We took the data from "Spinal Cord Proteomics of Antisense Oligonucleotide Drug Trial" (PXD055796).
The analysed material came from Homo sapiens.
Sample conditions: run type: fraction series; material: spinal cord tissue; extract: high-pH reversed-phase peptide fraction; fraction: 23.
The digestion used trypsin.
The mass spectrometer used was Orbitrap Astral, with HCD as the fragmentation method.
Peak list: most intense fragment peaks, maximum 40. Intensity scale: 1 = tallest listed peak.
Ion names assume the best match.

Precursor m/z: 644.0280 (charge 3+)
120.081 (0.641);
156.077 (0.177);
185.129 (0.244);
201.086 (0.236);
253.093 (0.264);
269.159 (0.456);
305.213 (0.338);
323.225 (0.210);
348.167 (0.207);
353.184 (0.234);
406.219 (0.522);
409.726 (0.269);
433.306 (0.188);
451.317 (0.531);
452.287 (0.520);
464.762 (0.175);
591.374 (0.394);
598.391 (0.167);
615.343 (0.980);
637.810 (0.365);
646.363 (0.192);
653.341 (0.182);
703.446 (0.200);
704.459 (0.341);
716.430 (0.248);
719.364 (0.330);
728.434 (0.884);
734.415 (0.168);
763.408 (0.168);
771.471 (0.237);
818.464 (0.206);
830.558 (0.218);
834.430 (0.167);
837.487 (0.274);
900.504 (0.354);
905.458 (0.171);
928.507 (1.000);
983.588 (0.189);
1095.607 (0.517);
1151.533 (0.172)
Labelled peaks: 120.081 (imm F); 156.077 (y1); 185.129 (LA internal); 201.086 (AE internal); 253.093 (DH internal); 269.159 (y2); 305.213 (cleaved tag); 353.184 (y6^2); 406.219 (y3); 409.726 (y7^2); 452.287 (b1); 615.343 (b2); 728.434 (b3); 818.464 (y7); 928.507 (b5)
Candidates:
* (tmtpro)-FYLAELALALDHLH, 0.99
Theoretical neutral mass: 1929.0685 Da
Share of listed intensity explained: 52%
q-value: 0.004
Precursor neutral mass: 1929.062 Da
Specificity: one end was not made by the enzyme
Stretches of unproven order: A4-E5, L6-A7, A9-D11